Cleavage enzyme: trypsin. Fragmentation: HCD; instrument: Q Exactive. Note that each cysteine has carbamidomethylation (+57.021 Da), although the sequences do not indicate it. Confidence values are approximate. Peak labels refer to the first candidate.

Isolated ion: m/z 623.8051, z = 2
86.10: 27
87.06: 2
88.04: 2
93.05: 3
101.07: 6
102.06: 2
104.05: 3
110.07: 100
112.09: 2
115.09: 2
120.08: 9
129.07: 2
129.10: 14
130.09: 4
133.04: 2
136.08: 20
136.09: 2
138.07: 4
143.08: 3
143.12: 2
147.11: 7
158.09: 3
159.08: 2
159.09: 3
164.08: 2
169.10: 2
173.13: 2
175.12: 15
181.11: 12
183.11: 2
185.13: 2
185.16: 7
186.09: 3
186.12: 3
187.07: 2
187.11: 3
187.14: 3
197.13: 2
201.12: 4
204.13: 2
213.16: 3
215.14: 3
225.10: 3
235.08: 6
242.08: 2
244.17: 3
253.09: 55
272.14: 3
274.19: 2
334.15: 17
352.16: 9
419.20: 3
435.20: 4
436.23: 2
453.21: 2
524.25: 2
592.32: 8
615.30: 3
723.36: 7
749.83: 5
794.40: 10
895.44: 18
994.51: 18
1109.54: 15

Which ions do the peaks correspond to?
175.12 -> y1 +R | 436.23 -> y3 +FN | 592.32 -> y5 +GV | 723.36 -> y6 +M | 794.40 -> y7 +A | 895.44 -> y8 +T | 994.51 -> y9 +V | 1109.54 -> y10 +D | 253.09 -> b2 +HD | 352.16 -> b3 +V | 453.21 -> b4 +T | 524.25 -> b5 +A | 158.09 -> y1-NH3 | 272.14 -> y2-NH3 | 419.20 -> y3-NH3 | 235.08 -> b2-H2O | 334.15 -> b3-H2O | 435.20 -> b4-H2O | 225.10 -> a2 | 173.13 -> int VT-CO | 183.11 -> int VT-H2O | 201.12 -> int VT | 87.06 -> imm. N | 88.04 -> imm. D | 104.05 -> imm. M | 110.07 -> imm. H | 112.09 -> imm. R-NH3 | 120.08 -> imm. F

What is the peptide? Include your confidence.
HDVTAMGVFNR
Conf.: confident, 99%

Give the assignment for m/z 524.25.
The ion b5 accounts for m/z 524.25: the first 5 residues (HDVTA), charge 1+.